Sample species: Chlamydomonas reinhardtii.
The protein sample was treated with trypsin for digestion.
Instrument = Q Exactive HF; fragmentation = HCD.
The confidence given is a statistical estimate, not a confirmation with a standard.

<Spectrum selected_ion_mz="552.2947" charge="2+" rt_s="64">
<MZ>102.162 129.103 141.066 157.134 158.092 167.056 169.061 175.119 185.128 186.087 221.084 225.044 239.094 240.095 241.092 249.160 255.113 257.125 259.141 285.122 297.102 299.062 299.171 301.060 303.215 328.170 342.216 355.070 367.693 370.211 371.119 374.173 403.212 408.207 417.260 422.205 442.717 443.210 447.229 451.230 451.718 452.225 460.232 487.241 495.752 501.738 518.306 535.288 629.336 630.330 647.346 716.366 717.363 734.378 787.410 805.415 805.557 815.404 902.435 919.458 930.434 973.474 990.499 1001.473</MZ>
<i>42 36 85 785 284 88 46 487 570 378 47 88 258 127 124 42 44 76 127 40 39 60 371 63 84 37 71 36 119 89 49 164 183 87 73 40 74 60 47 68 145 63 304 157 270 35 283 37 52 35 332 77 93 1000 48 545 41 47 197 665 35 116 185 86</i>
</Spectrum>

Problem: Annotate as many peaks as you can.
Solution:
y1 175.119
y2 303.215
y3 417.260
y4 518.306
y5 647.346
y6 734.378
y6++ 367.693
y7 805.415
y7++ 403.212
y8 919.458
y8++ 460.232
y9 990.499
y9++ 495.752
b2 185.128
b3 299.171
b4 370.211
y1-NH3 158.092
y5-H2O 629.336
y6-H2O 716.366
y7-H2O 787.410
y8-NH3 902.435
y8-H2O++ 451.230
y8-NH3++ 451.718
y9-NH3 973.474
y9-NH3++ 487.241
a2 157.134
a4 342.216
internal-AN 186.087
internal-ANA 257.125

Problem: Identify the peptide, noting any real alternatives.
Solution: LANASETNKR
Reliability: 99%
Other candidates: none

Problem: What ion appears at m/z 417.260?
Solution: The annotation at m/z 417.260 is y3, which stands for the last 3 residues (NKR), charge 1+.

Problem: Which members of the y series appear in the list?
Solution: y1, y2, y3, y4, y5, y6, y7, y8 and y9.

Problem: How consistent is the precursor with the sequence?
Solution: Expected m/z 552.2938; deviation +1.6 ppm.

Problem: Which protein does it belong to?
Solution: Dynein gamma chain, flagellar outer arm (ODA2, Q39575), residues 3645 to 3654 (shared; other genes: 1).